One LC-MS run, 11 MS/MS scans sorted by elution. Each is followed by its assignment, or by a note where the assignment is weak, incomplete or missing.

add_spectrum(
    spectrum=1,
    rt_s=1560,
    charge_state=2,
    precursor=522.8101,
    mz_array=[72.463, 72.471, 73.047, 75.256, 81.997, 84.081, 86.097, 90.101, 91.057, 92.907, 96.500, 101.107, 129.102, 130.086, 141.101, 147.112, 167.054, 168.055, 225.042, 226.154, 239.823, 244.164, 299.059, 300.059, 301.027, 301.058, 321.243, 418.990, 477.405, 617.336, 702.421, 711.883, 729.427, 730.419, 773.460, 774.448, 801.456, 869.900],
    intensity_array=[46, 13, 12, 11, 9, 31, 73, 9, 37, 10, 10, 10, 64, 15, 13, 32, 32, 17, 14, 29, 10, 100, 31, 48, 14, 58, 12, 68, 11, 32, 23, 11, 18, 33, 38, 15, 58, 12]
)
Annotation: 147.112 -> y1, 244.164 -> y2, 617.336 -> b5, 730.419 -> b6, 801.456 -> b7, 129.102 -> y1-H2O, 130.086 -> y1-NH3, 226.154 -> y2-H2O, 702.421 -> a6, 773.460 -> a7, 84.081 -> imm. K-NH3, 86.097 -> imm. L/I, 101.107 -> imm. K
Candidate sequences:
* IREAFIAPK (firm, 99%)
PTMs: none | Species: Nitrospira moscoviensis | Order not fixed by the main ion series: I1-F5

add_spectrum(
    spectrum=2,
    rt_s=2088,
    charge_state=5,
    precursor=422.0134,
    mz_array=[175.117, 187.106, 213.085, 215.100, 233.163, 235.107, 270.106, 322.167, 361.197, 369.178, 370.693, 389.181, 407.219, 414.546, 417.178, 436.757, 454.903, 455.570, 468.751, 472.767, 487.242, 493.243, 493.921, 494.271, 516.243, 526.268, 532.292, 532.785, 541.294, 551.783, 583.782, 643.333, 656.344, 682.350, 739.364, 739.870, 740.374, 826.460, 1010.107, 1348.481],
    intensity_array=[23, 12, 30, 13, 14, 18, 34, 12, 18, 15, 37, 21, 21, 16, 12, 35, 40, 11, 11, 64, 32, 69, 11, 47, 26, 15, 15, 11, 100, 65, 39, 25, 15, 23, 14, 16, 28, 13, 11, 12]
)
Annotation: 175.117 -> y1, 472.767 -> y9(2+), 541.294 -> y10(2+), 361.197 -> y10(3+), 454.903 -> y13(3+), 739.364 -> y14(2+), 493.243 -> y14(3+), 369.178 -> b4, 516.243 -> b5, 656.344 -> y6-NH3, 826.460 -> y8-NH3, 532.292 -> y10-H2O(2+), 532.785 -> y10-NH3(2+), 213.085 -> int. PD, 270.106 -> int. GPD, 417.178 -> int. GPDF, 739.870 -> y14(2+) M+1
Candidate sequences:
* VGPDFIDSGHHTAVTGRPSR (good, 90%)
PTMs: none | Species: Nitrospira moscoviensis | Order not fixed by the main ion series: V1-D4, S8-H10, T12-S19

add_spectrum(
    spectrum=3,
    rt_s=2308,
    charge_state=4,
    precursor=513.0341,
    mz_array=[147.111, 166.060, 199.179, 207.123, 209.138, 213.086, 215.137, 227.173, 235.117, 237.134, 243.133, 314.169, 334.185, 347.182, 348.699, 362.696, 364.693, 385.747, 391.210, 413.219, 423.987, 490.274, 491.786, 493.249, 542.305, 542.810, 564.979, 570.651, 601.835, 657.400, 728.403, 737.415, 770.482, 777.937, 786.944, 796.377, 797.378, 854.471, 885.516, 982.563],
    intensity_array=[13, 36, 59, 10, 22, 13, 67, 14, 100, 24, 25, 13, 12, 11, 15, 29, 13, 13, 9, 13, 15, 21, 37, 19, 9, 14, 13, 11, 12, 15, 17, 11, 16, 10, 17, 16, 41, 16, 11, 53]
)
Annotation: 147.111 -> y1, 657.400 -> y6, 770.482 -> y7, 385.747 -> y7(2+), 885.516 -> y8, 982.563 -> y9, 491.786 -> y9(2+), 542.305 -> y10(2+), 737.415 -> y14(2+), 786.944 -> y15(2+), 570.651 -> y16(3+), 243.133 -> b2, 207.123 -> y4-NH3(2+), 601.835 -> y11-H2O(2+), 728.403 -> y14-H2O(2+), 777.937 -> y15-H2O(2+), 215.137 -> a2, 334.185 -> int. PHV, 391.210 -> int. VGPH, 490.274 -> int. PHVVG
Candidate sequences:
* LEPHVVGPHTPDLARPVSK (firm, 99%)
PTMs: none | Species: Nitrospira moscoviensis | Order not fixed by the main ion series: L1-E2, V6-H9, A14-S18

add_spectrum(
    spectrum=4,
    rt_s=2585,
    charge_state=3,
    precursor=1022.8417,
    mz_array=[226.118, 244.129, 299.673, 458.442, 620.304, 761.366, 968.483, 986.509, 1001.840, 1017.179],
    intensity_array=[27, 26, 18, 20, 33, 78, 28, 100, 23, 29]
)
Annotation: 761.366 -> y7, 986.509 -> y9, 620.304 -> b5, 1017.179 -> prec-NH3(3+), 244.129 -> int. DK
Candidate sequences:
* FTDKQSETQTVLQM[+15.9949]ADLKPKPATEESK (tentative, 60%)

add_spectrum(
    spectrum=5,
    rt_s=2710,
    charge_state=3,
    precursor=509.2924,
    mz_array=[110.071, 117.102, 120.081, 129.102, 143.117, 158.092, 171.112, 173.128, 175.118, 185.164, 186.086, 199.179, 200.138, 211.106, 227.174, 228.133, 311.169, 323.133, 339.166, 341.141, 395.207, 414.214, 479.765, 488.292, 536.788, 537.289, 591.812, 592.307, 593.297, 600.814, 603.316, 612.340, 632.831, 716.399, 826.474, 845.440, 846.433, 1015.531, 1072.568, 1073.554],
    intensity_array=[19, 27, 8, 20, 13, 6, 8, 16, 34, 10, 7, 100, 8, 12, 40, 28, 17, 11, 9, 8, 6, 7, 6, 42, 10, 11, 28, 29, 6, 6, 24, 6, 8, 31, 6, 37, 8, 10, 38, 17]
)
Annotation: 175.118 -> y1, 488.292 -> y4, 603.316 -> y5, 716.399 -> y6, 845.440 -> y7, 479.765 -> y8(2+), 1072.568 -> y10, 536.788 -> y10(2+), 600.814 -> y11(2+), 227.174 -> b2, 158.092 -> y1-NH3, 591.812 -> y11-H2O(2+), 592.307 -> y11-NH3(2+), 199.179 -> a2, 143.117 -> int. GI-CO, 171.112 -> int. GI, 186.086 -> int. QG, 200.138 -> int. VQ-CO, 228.133 -> int. VQ, 537.289 -> y10(2+) M+1
Candidate sequences:
* LIVQGGIELDGQKR (firm, 99%)
PTMs: none | Species: Nitrospira moscoviensis | Order not fixed by the main ion series: G11-K13

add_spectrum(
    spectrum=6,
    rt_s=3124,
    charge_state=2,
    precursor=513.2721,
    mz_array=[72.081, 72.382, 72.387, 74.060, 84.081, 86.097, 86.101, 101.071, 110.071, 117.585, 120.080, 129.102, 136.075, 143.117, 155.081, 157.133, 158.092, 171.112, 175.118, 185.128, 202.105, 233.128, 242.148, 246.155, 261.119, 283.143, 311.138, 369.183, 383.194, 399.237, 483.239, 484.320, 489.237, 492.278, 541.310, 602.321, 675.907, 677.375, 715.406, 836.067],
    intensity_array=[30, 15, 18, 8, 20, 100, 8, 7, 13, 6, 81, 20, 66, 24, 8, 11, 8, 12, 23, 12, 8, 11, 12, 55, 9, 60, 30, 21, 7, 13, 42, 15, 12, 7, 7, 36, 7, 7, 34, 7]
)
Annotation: 175.118 -> y1, 246.155 -> y2, 489.237 -> y4, 602.321 -> y5, 715.406 -> y6, 311.138 -> b2, 158.092 -> y1-NH3, 283.143 -> a2, 242.148 -> int. LQ, 86.097 -> imm. L/I, 101.071 -> imm. Q, 120.080 -> imm. F, 136.075 -> imm. Y
Candidate sequences:
* FYILQDAR (firm, 99%)
PTMs: none | Species: Nitrospira moscoviensis | Order not fixed by the main ion series: F1-Y2, Q5-D6

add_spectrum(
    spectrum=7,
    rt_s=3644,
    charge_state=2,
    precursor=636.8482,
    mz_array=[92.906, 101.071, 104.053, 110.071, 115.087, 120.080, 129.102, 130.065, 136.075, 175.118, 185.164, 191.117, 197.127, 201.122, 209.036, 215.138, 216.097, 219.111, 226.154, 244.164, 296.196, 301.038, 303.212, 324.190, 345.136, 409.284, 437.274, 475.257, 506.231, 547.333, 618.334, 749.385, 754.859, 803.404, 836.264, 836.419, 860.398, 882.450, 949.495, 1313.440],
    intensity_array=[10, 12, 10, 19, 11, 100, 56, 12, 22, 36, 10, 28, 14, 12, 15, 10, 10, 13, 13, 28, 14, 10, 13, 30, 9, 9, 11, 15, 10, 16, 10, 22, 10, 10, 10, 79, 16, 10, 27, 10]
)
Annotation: 244.164 -> y2, 547.333 -> y4, 749.385 -> y6, 836.419 -> y7, 949.495 -> y8, 475.257 -> y8(2+), 324.190 -> b3, 437.274 -> b4, 882.450 -> b8, 129.102 -> y1-H2O, 226.154 -> y2-H2O, 197.127 -> a2, 296.196 -> a3, 201.122 -> int. LS, 506.231 -> int. SDRF, 101.071 -> imm. Q, 120.080 -> imm. F
Candidate sequences:
* [-17.0265]-QIVLSSDRFPK (firm, 99%)
PTMs: cyclisation to pyroglutamate on the N-terminus | Species: Nitrospira moscoviensis | Order not fixed by the main ion series: Q1-V3, S6-D7, P10-K11

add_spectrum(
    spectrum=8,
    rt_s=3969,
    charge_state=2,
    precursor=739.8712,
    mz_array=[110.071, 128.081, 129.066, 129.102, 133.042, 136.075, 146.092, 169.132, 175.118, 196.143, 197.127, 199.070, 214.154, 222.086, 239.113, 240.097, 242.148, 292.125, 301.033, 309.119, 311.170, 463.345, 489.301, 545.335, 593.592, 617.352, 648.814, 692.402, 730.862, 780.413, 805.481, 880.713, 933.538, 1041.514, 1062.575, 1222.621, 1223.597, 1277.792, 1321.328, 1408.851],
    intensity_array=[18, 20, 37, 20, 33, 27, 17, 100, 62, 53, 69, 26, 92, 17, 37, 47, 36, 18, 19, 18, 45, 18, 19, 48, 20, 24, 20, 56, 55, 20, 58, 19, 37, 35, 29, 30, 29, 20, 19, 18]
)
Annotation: 175.118 -> y1, 545.335 -> y5, 692.402 -> y6, 805.481 -> y7, 933.538 -> y8, 1062.575 -> y9, 1222.621 -> y10, 239.113 -> b2-H2O, 240.097 -> b2-NH3, 730.862 -> prec-H2O(2+), 133.042 -> imm. C(cam)
Candidate sequences:
* QQC[+57.0215]EQLFASIVR (firm, 99%)
PTMs: carbamidomethylation on C3 | Species: Nitrospira moscoviensis | Order not fixed by the main ion series: A8-V11

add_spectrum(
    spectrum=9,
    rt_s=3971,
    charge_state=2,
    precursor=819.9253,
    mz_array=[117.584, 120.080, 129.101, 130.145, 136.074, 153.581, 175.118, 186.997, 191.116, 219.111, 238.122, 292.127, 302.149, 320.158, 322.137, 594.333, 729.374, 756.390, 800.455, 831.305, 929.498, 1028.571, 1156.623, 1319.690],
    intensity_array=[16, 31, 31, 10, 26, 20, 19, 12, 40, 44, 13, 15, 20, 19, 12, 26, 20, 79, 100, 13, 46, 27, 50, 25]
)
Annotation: 175.118 -> y1, 800.455 -> y8, 929.498 -> y9, 1028.571 -> y10, 1156.623 -> y12, 1319.690 -> y13, 219.111 -> b2, 320.158 -> b3, 302.149 -> b3-H2O, 191.116 -> a2, 292.127 -> int. YGA, 322.137 -> int. TYG, 120.080 -> imm. F, 136.074 -> imm. Y
Candidate sequences:
* AFTYGAVEPALSGTVR (good, 90%)
PTMs: none | Species: Nitrospira moscoviensis | Order not fixed by the main ion series: A1-F2, G5-A6, P9-V15

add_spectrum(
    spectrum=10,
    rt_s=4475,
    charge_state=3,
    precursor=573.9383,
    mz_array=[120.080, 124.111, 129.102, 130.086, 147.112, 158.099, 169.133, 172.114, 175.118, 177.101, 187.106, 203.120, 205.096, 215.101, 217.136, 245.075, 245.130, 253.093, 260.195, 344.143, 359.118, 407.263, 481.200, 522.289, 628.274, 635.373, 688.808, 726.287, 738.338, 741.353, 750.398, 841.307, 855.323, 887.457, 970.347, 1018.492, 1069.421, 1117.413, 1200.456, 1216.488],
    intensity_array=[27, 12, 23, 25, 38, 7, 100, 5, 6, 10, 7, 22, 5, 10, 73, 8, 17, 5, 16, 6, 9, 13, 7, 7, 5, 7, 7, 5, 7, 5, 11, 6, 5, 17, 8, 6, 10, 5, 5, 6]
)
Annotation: 147.112 -> y1, 260.195 -> y2, 407.263 -> y3, 522.289 -> y4, 635.373 -> y5, 750.398 -> y6, 887.457 -> y7, 1018.492 -> y8, 688.808 -> y11(2+), 738.338 -> y12(2+), 245.130 -> b2, 129.102 -> y1-H2O, 130.086 -> y1-NH3, 217.136 -> a2, 187.106 -> int. VD-CO, 215.101 -> int. VD, 245.075 -> int. DE, 253.093 -> int. HD, 344.143 -> int. VDE, 359.118 -> int. DEN, 481.200 -> int. HDID, 120.080 -> imm. F
Candidate sequences:
* IMVDENMHDIDFLK (firm, 99%)
PTMs: none | Species: Nitrospira moscoviensis | Order not fixed by the main ion series: I1-M2, D4-N6

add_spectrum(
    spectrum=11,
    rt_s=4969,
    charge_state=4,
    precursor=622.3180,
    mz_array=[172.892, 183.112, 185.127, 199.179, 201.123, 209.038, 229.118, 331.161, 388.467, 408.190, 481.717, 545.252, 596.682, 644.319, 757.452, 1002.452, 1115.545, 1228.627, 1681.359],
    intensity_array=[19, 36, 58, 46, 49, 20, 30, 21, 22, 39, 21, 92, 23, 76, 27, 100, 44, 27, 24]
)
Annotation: 408.190 -> y3, 545.252 -> y4, 644.319 -> y5, 1002.452 -> y9, 1115.545 -> y10, 1228.627 -> y11, 229.118 -> b2, 201.123 -> a2, 185.127 -> int. LA
Candidate sequences:
* LDLKAEQEM[+15.9949]LALLSDGVVHC[+57.0215]TK (good, 90%)
PTMs: oxidation on M9 and carbamidomethylation on C20 | Species: Nitrospira moscoviensis | Order not fixed by the main ion series: L1-D2, L3-A11, S14-V17, C20-K22

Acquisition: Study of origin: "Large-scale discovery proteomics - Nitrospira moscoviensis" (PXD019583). Origin (species): Nitrospira moscoviensis. The sample: run type: fraction series; strain: M-1; genome: NZ_CP011801.1; material: cells; medium: NOB mineral salts medium with nitrite; setting: membrane bioreactor, steady state; extract: soluble protein fraction, high pH reversed-phase fractionated; fraction: high pH fraction 5. Protein digestion was performed with trypsin. What were the spectra measured on? Q Exactive.